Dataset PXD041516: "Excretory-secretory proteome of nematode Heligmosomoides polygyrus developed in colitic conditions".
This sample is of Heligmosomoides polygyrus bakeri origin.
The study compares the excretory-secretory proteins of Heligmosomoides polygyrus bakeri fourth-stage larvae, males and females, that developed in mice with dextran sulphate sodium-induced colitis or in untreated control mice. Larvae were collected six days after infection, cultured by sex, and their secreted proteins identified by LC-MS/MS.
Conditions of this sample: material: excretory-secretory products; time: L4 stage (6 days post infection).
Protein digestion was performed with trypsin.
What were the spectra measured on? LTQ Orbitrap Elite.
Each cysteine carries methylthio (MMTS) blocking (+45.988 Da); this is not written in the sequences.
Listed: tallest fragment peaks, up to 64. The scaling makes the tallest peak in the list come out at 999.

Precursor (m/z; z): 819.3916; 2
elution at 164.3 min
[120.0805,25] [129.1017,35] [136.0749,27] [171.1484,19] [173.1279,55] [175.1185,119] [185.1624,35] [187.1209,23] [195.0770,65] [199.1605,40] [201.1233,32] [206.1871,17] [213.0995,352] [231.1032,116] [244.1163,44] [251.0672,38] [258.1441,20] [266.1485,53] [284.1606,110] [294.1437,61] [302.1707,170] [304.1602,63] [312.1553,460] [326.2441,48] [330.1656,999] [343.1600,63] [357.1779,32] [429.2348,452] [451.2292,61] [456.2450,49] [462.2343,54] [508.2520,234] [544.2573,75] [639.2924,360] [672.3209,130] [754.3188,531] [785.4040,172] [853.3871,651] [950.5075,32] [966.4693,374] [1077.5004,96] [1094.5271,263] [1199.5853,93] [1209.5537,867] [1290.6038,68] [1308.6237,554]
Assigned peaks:
| m/z | ion |
|---|---|
| 175.1185 | y1 +R |
| 304.1602 | y2 +E |
| 451.2292 | y3 +F |
| 508.2520 | y4 +G |
| 639.2924 | y5 +M |
| 754.3188 | y6 +D |
| 853.3871 | y7 +V |
| 966.4693 | y8 +L |
| 1094.5271 | y9 +Q |
| 1209.5537 | y10 +D |
| 1308.6237 | y11 +V |
| 330.1656 | b3 +(ac)-STV |
| 429.2348 | b4 +V |
| 544.2573 | b5 +D |
| 672.3209 | b6 +Q |
| 785.4040 | b7 +L |
| 1077.5004 | y9-NH3 |
| 1290.6038 | y11-H2O |
| 312.1553 | b3-H2O |
| 302.1707 | a3 |
| 173.1279 | internal TV-CO |
| 201.1233 | internal TV |
| 343.1600 | internal VDQ |
| 357.1779 | internal DQL |
| 456.2450 | internal VDQL |
| 120.0805 | F immonium |
Proposed peptides:
  (ac)-STVVDQLVDMGFER [0.99]
Modified residues: acetylation on the N-terminus
Intensity explained: 84%
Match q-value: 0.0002
Species: Heligmosomoides polygyrus
Neutral mass: 1636.769 Da